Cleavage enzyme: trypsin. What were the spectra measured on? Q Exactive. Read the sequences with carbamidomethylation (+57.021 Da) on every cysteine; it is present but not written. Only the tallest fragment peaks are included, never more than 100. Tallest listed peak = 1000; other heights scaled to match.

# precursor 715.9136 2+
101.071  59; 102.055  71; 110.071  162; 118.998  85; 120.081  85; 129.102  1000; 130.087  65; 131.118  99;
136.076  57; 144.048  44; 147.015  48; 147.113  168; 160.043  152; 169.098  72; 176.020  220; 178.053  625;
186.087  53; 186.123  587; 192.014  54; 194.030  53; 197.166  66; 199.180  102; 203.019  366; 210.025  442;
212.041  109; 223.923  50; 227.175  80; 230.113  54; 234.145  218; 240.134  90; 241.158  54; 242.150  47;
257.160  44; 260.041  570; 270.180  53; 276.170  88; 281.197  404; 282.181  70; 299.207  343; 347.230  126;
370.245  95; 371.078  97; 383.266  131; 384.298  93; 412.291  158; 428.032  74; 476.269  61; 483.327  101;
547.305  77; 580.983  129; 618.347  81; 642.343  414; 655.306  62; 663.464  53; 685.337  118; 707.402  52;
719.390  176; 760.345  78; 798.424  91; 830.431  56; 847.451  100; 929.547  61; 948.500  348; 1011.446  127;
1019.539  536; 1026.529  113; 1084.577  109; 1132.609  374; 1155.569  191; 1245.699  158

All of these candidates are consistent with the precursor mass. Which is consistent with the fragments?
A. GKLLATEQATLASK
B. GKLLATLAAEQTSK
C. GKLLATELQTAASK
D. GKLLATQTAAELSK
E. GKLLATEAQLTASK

The answer is D, GKLLATQTAAELSK. How many b and y ions does each candidate match? 11 for A, 11 for B, 11 for C, 16 for D and 11 for E.

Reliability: 99%
Peak identities:
| m/z | ion |
|---|---|
| 101.071 | imm Q |
| 102.055 | imm E |
| 129.102 | y_1-H2O |
| 130.087 | y_1-NH3 |
| 147.113 | y_1 |
| 169.098 | b_2-NH3 |
| 186.123 | b_2 |
| 234.145 | y_2 |
| 281.197 | b_3-H2O |
| 282.181 | b_3-NH3 |
| 299.207 | b_3 |
| 347.230 | y_3 |
| 384.298 | a_4 |
| 412.291 | b_4 |
| 476.269 | y_4 |
| 483.327 | b_5 |
| 547.305 | y_5 |
| 618.347 | y_6 |
| 707.402 | parent-NH3²⁺ |
| 719.390 | y_7 |
| 830.431 | y_8-NH3 |
| 847.451 | y_8 |
| 948.500 | y_9 |
| 1019.539 | y_10 |
| 1132.609 | y_11 |
| 1245.699 | y_12 |